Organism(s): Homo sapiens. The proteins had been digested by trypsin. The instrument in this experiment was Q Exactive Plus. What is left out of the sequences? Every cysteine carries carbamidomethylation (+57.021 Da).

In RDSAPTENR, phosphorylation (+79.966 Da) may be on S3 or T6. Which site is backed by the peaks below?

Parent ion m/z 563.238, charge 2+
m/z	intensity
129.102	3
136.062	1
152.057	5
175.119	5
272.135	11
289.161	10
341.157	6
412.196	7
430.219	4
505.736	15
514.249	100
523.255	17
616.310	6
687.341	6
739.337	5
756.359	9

On the basis of y5 at 616.310 and y6 at 687.341, the site that fits is S3, not T6. The peptide is RDS(+79.97)APTENR, with the modification on S3.

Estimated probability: 99%
Ion assignments: {"y1": 175.119, "b2": 272.135, "y2": 289.161, "b3-H3PO4": 341.157, "b4-H3PO4": 412.196, "p-H3PO4++": 514.249, "y5": 616.310, "y6": 687.341, "b7-H3PO4": 739.337, "y7-H3PO4": 756.359}